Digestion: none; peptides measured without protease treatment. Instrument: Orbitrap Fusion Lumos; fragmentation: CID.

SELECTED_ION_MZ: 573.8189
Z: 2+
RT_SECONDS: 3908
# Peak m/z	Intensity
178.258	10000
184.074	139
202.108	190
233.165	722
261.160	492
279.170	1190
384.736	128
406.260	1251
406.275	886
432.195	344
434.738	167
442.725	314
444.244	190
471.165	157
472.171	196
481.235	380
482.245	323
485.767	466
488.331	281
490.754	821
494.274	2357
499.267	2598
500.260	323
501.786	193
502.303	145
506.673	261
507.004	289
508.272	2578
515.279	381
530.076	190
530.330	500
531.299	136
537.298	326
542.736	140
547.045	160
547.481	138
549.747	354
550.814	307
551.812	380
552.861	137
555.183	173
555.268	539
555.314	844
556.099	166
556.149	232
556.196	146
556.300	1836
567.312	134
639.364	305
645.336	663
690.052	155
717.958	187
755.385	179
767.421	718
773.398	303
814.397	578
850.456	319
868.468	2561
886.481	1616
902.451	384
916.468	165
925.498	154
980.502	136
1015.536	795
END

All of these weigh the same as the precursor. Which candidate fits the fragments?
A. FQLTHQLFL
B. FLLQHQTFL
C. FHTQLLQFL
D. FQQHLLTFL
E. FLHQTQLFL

Answer: B
Matched b and y ion counts: 6 for A, 12 for B, 5 for C, 6 for D and 8 for E.

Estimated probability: 0.99
Identified fragments:
- 233.165: a2
- 261.160: b2
- 279.170: y2
- 434.738: b7++
- 499.267: b8-H2O++
- 502.303: b4
- 508.272: y4
- 639.364: b5
- 645.336: y5
- 755.385: y6-H2O
- 767.421: b6
- 773.398: y6
- 850.456: b7-H2O
- 868.468: b7
- 886.481: y7
- 1015.536: b8